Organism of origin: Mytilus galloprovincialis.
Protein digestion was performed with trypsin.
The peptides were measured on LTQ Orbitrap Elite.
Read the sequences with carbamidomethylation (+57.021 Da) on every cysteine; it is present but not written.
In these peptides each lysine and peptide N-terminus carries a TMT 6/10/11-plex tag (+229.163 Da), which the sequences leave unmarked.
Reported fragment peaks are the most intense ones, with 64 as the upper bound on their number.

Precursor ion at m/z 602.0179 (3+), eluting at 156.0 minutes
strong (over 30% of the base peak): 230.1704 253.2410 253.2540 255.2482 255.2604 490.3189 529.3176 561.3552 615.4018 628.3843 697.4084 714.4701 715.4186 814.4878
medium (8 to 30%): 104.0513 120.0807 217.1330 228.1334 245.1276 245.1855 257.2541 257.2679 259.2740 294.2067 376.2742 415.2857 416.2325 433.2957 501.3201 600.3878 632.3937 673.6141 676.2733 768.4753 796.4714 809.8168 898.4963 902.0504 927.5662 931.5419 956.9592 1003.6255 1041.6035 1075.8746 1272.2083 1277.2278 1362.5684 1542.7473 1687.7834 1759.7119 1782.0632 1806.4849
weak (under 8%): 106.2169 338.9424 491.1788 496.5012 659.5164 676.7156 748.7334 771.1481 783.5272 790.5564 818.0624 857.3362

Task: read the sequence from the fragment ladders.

Neutral mass 1803.032 Da (precursor m/z 602.0179, 3+).

y series | from C-terminus | start H2O + H+ (19.018):
y1 376.2742: +357.2564 = K(+229.16)
y2 433.2957: +57.0215 = G
y3 490.3189: +57.0232 = G
y4 561.3552: +71.0363 = A
y5 632.3937: +71.0385 = A
What is left from the last y ion to MH+: 1171.65 = unidentified residues

Stepping through the b ions from the N-terminus, beginning from a proton (1.007):
b 416.2325: +415.2252 = a gap (could be W, or A + D, or E + G, after taking off the terminal +229.16, in either order)
b 529.3176: +113.0851 = L/I
b 628.3843: +99.0667 = V
b 715.4186: +87.0343 = S
b 814.4878: +99.0692 = V
b 927.5662: +113.0784 = L/I
b 1041.6035: +114.0373 = N

Across the two ladders, b 1041.6035 to the complement of y 632.3937: 131.05 = M

Reading, N- to C-terminus: [415.2252 Da]LVSVLNMAAGGK (unresolved stretches are given as masses). Any L could be I.

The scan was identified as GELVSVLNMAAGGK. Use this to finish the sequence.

[TMT6plex]-GE accounts for the 415.2252 gap (calc. 415.227).
Its calculated mass is 1803.033 Da, and the precursor gives 1803.032.

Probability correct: 0.99
Peaks accounted for: {"715.4186": "b5", "814.4878": "b6", "697.4084": "b5-H2O", "561.3552": "y4", "490.3189": "y3", "628.3843": "b4", "529.3176": "b3", "230.1704": "whole tag", "632.3937": "y5", "433.2957": "y2", "796.4714": "b6-H2O", "927.5662": "b7", "1041.6035": "b8", "416.2325": "b2", "376.2742": "y1", "501.3201": "a3", "104.0513": "M immonium", "415.2857": "y2-H2O", "600.3878": "a4", "228.1334": "internal-LN"}